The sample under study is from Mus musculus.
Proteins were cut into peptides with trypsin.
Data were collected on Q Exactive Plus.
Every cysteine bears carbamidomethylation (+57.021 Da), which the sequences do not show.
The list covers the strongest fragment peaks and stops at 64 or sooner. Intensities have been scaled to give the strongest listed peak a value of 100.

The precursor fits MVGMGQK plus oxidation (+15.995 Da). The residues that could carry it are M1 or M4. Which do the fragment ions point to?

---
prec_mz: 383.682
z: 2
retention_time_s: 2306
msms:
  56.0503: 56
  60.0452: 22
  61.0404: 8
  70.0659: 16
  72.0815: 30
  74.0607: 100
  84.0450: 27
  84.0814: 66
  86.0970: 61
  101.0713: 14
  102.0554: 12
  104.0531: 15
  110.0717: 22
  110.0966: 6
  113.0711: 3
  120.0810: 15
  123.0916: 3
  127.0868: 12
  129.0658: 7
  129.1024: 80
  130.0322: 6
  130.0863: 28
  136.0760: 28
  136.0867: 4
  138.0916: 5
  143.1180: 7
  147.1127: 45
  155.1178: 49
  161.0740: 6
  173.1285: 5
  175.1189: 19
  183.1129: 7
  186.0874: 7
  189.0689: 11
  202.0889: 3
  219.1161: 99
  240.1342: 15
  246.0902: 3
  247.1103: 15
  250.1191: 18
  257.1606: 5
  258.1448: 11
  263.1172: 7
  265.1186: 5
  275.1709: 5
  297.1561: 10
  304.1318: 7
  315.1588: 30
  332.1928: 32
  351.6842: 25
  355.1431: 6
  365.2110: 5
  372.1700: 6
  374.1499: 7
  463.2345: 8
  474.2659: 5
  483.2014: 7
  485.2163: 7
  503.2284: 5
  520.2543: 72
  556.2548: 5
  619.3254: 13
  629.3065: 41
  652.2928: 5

There is a fit between b2+ at 247.1103, y5+ at 520.2543 and y6+ at 619.3254 and M1, and none between b2+ at 247.1103, y5+ at 520.2543 and y6+ at 619.3254 and M4. The peptide is M[+15.9949]VGMGQK; the site is M1.

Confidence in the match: 99%
Fragment assignments:
72.0815 imm V
84.0450 imm Q-NH3
84.0814 imm K-NH3
101.0713 imm Q
104.0531 imm M
129.1024 y1-H2O+
130.0863 y1-NH3+
147.1127 y1+
183.1129 b2-CH4SO+
219.1161 a2+
240.1342 b3-CH4SO+
246.0902 internal GMG
247.1103 b2+
257.1606 y2-H2O+
258.1448 y2-NH3+
275.1709 y2+
304.1318 b3+
332.1928 y3+
351.6842 p-CH4SO++
374.1499 internal GMGQ
463.2345 y4+
503.2284 y5-NH3+
520.2543 y5+
556.2548 b6-CH4SO+
619.3254 y6+